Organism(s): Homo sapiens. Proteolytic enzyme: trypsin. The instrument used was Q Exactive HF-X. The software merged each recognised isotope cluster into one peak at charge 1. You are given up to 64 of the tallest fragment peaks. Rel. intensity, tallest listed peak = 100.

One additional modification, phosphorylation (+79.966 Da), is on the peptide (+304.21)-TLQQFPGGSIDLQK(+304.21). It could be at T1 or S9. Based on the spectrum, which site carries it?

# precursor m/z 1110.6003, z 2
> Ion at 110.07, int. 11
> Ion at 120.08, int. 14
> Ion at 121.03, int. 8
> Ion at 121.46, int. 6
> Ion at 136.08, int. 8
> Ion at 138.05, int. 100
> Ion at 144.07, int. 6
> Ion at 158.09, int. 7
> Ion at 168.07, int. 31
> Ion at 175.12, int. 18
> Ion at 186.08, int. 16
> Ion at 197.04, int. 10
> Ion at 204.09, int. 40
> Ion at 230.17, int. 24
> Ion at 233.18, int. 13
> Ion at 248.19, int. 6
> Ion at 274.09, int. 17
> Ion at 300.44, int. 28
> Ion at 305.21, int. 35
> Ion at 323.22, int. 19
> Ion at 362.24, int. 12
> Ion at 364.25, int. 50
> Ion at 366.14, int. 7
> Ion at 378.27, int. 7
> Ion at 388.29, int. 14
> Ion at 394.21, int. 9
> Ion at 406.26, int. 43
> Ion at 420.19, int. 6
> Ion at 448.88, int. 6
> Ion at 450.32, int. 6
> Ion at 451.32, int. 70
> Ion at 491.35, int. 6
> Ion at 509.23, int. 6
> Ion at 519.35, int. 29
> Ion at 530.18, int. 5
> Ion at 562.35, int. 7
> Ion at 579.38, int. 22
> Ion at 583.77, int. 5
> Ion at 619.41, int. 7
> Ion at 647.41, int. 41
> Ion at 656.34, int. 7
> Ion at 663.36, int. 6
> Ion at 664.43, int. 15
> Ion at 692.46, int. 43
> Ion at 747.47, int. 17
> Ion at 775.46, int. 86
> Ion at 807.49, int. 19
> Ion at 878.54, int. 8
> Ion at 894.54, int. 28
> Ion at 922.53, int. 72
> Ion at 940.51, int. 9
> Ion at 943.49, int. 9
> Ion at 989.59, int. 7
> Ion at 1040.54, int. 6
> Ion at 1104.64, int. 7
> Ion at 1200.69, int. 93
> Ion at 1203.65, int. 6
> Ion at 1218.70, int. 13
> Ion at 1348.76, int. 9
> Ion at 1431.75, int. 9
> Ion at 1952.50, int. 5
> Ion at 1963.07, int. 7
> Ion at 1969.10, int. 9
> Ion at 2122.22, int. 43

S9 accounts for b1 at 406.26, b4 at 775.46 and b5 at 922.53, which T1 cannot do. Result: site S9, (+304.21)-TLQQFPGGS(+79.97)IDLQK(+304.21).

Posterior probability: 0.99
Peak annotations:
- 120.08: imm(F)
- 305.21: cleaved tag
- 378.27: a1
- 406.26: b1
- 451.32: y1
- 491.35: a2
- 519.35: b2
- 562.35: y2-NH3
- 579.38: y2
- 619.41: a3
- 647.41: b3
- 692.46: y3
- 747.47: a4
- 775.46: b4
- 807.49: y4
- 894.54: a5
- 922.53: b5
- 989.59: y6-H3PO4
- 1200.69: y9-H3PO4